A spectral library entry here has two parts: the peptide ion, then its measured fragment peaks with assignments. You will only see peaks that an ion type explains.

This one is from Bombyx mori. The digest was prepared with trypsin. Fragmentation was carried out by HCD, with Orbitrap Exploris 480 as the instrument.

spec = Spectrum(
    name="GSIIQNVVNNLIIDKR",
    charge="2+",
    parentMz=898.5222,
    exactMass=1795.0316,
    peak_mz=np.array([175.119,186.124,199.180,214.119,227.176,230.150,240.135,242.150,243.109,258.145,303.214,342.178,343.233,355.234,356.194,371.230,418.241,441.248,455.265,481.276,499.287,531.325,595.319,596.304,613.333,644.410,649.379,694.387,695.377,704.405,704.903,712.401,757.494,769.956,794.445,871.537,890.011,968.553,985.580,1067.625,1084.649,1135.614,1166.692,1183.717,1280.733,1297.761,1408.796,1425.821,1538.903]),
    h=np.array([0.254,0.030,0.049,0.042,0.027,0.052,0.837,0.159,0.098,0.454,1.000,0.111,0.112,0.037,0.089,0.209,0.199,0.038,0.078,0.038,0.050,0.193,0.031,0.084,0.052,0.161,0.043,0.032,0.080,0.040,0.077,0.110,0.099,0.069,0.030,0.174,0.038,0.097,0.562,0.110,0.987,0.030,0.039,0.342,0.117,0.670,0.210,0.533,0.096]),
    ann=["y1","int(NV-CO)","int(II-CO)","int(NV)","int(II)","a3","b3-H2O","int(IQ)","int(QN)","b3","y2","int(QNV)","a4","int(IIQ)","int(IQN)","b4","y3","int(QNVV)","int(IQNV)","b5-H2O","b5","y4","b6-H2O","b6-NH3","b6","y5","y11²⁺","b7-H2O","b7-NH3","y12-H2O²⁺","y12-NH3²⁺","b7","y6","y13²⁺","b8-NH3","y7","parent-NH3²⁺","y8-NH3","y8","y9-NH3","y9","b11-NH3","y10-NH3","y10","y11-NH3","y11","y12-NH3","y12","y13"]
)
Est. probability: 0.99

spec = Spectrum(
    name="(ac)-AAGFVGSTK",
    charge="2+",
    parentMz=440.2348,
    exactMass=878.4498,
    peak_mz=np.array([114.055,120.081,129.102,130.086,147.113,185.092,242.114,248.161,392.215,491.283,638.352,695.377,766.410]),
    h=np.array([0.153,0.498,1.000,0.329,0.575,0.230,0.170,0.073,0.158,0.234,0.114,0.212,0.121]),
    ann=["b1","imm F","y1-H2O","y1-NH3","y1","b2","b3","y2","y4","y5","y6","y7","y8"]
)
Est. probability: 0.90

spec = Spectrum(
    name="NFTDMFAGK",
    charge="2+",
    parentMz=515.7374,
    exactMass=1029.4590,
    peak_mz=np.array([120.081,129.103,130.086,147.113,204.135,234.124,257.161,275.173,422.241,495.194,553.277,668.306,769.350]),
    h=np.array([1.000,0.161,0.066,0.134,0.122,0.249,0.056,0.102,0.052,0.096,0.037,0.046,0.037]),
    ann=["imm F","y1-H2O","y1-NH3","y1","y2","a2","y3-H2O","y3","y4","int(FTDM)","y5","y6","y7"]
)
Est. probability: 0.99